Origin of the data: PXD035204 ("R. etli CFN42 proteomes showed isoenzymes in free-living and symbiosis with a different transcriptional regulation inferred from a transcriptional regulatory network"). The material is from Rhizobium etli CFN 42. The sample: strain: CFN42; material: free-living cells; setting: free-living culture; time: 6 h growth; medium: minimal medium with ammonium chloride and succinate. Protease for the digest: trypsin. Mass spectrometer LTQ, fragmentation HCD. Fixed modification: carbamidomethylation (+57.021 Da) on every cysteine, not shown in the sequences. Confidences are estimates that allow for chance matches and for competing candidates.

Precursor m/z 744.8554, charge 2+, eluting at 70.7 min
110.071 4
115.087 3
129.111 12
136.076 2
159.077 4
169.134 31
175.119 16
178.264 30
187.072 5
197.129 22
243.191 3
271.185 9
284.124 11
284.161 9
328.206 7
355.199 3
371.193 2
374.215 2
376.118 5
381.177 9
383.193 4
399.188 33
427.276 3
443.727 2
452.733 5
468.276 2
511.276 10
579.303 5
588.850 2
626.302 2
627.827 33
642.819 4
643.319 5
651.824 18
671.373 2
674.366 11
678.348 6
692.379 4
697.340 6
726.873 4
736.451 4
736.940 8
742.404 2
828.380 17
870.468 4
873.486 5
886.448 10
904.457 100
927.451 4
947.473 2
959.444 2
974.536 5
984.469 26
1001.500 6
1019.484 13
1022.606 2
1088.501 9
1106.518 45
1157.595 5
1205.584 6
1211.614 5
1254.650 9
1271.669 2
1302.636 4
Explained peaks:
175.12  y(1)
692.38  y(6)
904.46  y(8)
452.73  y(8)++
1019.48  y(9)
1106.52  y(10)
1205.58  y(11)
1302.64  y(12)
651.82  y(12)++
187.07  b(2)
284.12  b(3)
383.19  b(4)
674.37  y(6)-H2O
886.45  y(8)-H2O
443.73  y(8)-H2O++
1088.50  y(10)-H2O
642.82  y(12)-H2O++
159.08  a(2)
355.20  a(4)
169.13  int(PV-CO)
197.13  int(PV)
284.16  int(PVS)
399.19  int(PVSD)
643.32  y(12)-H2O++ 13C
Top hit: GEPVSDPDSIVSMR
Certainty: high, 99%
PTMs: none
Molecular formula: C61H101N17O24S
Theoretical neutral mass: 1487.6926 Da
Mass error: +2.4 ppm
Matched intensity: 58%
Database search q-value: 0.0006
From protein: Peptidyl-prolyl cis-trans isomerase (ppiB, Q2K8D7)
Position in protein: 151-164
Organism: Rhizobium etli
Residues the ladder does not order: G1-E2, P7-D8, S9-M13